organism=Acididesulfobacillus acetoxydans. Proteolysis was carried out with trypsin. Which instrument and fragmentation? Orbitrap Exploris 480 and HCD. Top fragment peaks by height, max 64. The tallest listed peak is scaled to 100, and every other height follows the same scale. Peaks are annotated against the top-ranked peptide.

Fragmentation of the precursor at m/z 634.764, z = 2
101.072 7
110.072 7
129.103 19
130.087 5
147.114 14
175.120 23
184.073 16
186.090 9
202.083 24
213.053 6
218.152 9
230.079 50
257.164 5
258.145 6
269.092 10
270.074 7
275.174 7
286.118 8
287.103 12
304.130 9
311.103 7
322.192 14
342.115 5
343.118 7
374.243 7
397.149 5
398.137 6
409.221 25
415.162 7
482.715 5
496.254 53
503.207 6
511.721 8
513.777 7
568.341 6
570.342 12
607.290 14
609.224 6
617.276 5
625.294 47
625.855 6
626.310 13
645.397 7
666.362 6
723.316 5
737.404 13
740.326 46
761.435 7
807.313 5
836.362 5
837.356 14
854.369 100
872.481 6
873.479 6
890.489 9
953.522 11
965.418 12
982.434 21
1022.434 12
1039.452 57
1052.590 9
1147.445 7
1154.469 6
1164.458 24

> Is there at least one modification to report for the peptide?
No, nothing to report.

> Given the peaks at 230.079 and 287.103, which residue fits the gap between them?
They sit 57.024 apart, and that matches glycine (G) (residue mass 57.021).

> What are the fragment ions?
m/z 175.12: y(1)
m/z 322.19: y(2)
m/z 409.22: y(3)
m/z 496.25: y(4)
m/z 625.29: y(5)
m/z 740.33: y(6)
m/z 854.37: y(7)
m/z 982.43: y(8)
m/z 1039.45: y(9)
m/z 1154.47: y(10)
m/z 230.08: b(2)
m/z 287.10: b(3)
m/z 415.16: b(4)
m/z 607.29: y(5)-H2O
m/z 836.36: y(7)-H2O
m/z 837.36: y(7)-NH3
m/z 482.72: y(8)-H2O 2+
m/z 1022.43: y(9)-NH3
m/z 511.72: y(9)-NH3 2+
m/z 213.05: b(2)-NH3
m/z 269.09: b(3)-H2O
m/z 270.07: b(3)-NH3
m/z 397.15: b(4)-H2O
m/z 398.14: b(4)-NH3
m/z 202.08: a(2)
m/z 186.09: internal GQ
m/z 101.07: Imm-Q

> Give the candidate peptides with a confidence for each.
NDGQNDESSFR
ID confidence: 0.99

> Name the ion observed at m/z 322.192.
That's y(2) at m/z 322.192, in other words the last 2 residues (FR), charge 1+.

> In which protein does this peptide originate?
Mannose-1-phosphate guanylyltransferase (DEACI_0186, A0A8S0X2X1), residues 183 to 193.

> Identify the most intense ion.
The peak at m/z 854.369 is y(7): the last 7 residues (NDESSFR), charge 1+.

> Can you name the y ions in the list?
y1, y2, y3, y4, y5, y6, y7, y8, y9 and y10.